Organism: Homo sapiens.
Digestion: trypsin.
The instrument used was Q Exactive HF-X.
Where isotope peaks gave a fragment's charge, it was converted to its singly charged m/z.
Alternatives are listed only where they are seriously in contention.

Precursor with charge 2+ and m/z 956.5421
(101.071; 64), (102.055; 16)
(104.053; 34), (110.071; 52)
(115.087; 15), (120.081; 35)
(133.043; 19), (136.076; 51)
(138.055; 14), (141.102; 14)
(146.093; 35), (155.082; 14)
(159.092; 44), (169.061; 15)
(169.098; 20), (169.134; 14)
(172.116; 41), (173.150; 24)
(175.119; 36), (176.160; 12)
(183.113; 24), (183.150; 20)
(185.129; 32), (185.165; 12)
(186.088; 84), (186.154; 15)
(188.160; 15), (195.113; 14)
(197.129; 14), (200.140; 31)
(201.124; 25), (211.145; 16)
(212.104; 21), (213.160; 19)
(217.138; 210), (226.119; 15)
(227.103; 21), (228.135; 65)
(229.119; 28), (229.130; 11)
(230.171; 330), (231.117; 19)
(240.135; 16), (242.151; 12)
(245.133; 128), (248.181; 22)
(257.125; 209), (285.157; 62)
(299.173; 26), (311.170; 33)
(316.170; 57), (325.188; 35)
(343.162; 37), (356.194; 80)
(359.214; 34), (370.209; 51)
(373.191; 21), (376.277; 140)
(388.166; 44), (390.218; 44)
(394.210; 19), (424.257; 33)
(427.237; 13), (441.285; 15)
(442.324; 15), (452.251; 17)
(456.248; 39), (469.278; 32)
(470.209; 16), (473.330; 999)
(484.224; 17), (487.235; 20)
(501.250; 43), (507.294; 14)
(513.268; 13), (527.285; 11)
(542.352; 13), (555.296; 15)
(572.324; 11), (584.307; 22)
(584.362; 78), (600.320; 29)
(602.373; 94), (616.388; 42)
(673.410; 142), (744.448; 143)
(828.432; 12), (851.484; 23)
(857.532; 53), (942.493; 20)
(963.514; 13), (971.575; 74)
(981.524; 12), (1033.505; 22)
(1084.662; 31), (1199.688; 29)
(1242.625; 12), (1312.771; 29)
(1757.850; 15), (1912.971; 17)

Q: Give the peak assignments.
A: 376.277 y1 +K[TMT6plex]; 473.330 y2 +P; 602.373 y3 +E; 673.410 y4 +A; 744.448 y5 +A; 857.532 y6 +L; 971.575 y7 +N; 1084.662 y8 +I; 1199.688 y9 +D; 1312.771 y10 +L; 245.133 b2 +MI; 316.170 b3 +A; 373.191 b4 +G; 501.250 b5 +Q; 600.320 b6 +V; 828.432 b8 +LD; 584.362 y3-18; 484.224 b5-17; 217.138 a2; 572.324 a6; 185.129 internal IA; 185.165 internal VL-28; 186.088 internal GQ; 200.140 internal QV-28; 201.124 internal LD-28; 213.160 internal VL; 227.103 internal EP; 228.135 internal QV; 229.119 internal LD; 242.151 internal IAG; 257.125 internal AGQ; 285.157 internal GQV; 299.173 internal NLA; 343.162 internal DIN; 356.194 internal AGQV; 370.209 internal IAGQ; 456.248 internal QVLD; 101.071 immonium Q; 102.055 immonium E; 104.053 immonium M; 230.171 intact tag

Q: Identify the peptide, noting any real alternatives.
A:
1. MIAGQVLDINLAAEPK[TMT6plex]	99%